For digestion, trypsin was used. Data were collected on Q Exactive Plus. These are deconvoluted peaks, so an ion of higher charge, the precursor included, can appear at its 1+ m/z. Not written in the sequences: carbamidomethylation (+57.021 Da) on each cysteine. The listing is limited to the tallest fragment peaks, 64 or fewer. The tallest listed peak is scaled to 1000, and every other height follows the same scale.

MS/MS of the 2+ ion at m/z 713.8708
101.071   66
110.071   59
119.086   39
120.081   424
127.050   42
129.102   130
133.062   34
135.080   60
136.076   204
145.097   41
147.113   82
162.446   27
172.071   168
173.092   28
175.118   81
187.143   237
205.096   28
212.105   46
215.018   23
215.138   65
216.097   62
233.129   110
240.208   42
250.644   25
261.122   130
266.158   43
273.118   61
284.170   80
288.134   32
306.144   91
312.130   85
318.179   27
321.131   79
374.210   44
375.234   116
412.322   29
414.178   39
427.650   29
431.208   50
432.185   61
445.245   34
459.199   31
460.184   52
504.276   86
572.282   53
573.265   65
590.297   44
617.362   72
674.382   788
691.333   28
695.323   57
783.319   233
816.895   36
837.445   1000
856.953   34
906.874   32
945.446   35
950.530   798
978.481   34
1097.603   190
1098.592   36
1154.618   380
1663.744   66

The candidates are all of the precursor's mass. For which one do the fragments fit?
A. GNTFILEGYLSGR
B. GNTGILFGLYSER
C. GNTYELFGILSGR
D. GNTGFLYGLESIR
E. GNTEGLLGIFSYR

GNTGFLYGLESIR (D). Matched ions (b and y): 5 for A, 5 for B, 4 for C, 12 for D and 5 for E.

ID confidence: secure
Ion assignments: 837.445: y7, 950.530: y8, 674.382: y6, 120.081: Imm-F, 1154.618: y10, 136.076: Imm-Y, 1097.603: y9, 172.071: b2, 375.234: y3, 306.144: int. TGF, 504.276: y4, 312.130: b4-H2O, 175.118: y1, 617.362: y5, 573.265: b6-NH3, 216.097: int. NT, 273.118: b3, 572.282: b6-H2O, 460.184: b5-NH3, 590.297: b6, 288.134: int. TGF-H2O, 459.199: b5-H2O, 205.096: int. GF, 318.179: int. GFL